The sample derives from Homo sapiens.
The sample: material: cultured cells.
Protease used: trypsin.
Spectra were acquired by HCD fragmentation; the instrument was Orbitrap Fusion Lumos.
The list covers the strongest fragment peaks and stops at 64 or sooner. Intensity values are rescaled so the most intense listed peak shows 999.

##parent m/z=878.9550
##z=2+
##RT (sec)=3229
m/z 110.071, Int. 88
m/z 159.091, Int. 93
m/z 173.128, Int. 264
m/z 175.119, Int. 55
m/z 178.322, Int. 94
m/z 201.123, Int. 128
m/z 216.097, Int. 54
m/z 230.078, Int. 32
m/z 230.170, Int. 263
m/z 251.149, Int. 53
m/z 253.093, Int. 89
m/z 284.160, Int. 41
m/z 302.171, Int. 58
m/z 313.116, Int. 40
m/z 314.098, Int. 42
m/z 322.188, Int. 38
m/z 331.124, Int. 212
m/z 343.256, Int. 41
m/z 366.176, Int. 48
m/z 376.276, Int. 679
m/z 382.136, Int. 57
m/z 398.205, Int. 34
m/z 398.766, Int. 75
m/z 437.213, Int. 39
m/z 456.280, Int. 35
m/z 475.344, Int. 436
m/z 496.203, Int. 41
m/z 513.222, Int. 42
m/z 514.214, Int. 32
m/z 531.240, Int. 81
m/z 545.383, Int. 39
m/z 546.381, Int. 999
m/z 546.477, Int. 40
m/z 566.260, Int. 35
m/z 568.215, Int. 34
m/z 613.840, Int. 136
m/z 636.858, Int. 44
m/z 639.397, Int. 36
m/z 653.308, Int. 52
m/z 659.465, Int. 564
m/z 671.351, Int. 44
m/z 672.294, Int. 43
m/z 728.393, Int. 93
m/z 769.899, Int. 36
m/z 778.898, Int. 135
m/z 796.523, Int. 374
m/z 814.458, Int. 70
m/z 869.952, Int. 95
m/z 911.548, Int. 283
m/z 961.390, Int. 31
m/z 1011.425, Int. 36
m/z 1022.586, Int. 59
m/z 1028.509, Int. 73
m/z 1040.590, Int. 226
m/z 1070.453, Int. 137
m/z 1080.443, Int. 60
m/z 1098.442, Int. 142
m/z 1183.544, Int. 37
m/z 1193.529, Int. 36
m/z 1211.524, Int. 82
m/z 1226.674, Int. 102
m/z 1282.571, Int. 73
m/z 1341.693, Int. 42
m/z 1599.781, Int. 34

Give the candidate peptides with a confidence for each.
1. SLTNDWEDHLAVK[TMT6plex] [0.99]

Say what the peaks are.
110.071 = H immonium; 159.091 = W immonium; 173.128 = a2; 201.123 = b2; 216.097 = int TN; 230.078 = int ND; 230.170 = intact tag; 251.149 = int HL; 253.093 = int DH; 284.160 = b3-H2O; 302.171 = b3; 313.116 = int TND-H2O; 322.188 = int HLA; 331.124 = int TND; 366.176 = int DHL; 376.276 = y1; 382.136 = int EDH; 398.205 = b4-H2O; 437.213 = int DHLA; 456.280 = y6++; 475.344 = y2; 514.214 = b5-NH3; 531.240 = b5; 546.381 = y3; 568.215 = int WEDH; 613.840 = y8++; 659.465 = y4; 671.351 = y9++; 769.899 = y11-H2O++; 778.898 = y11++; 796.523 = y5; 869.952 = p-H2O++; 911.548 = y6; 961.390 = b8; 1022.586 = y7-H2O; 1040.590 = y7; 1070.453 = a9; 1080.443 = b9-H2O; 1098.442 = b9; 1183.544 = a10; 1193.529 = b10-H2O; 1211.524 = b10; 1226.674 = y8; 1282.571 = b11; 1341.693 = y9

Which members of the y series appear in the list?
y1, y2, y3, y4, y5, y6, y7, y8, y9 and y11.

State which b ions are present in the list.
b2, b3, b5, b8, b9, b10 and b11.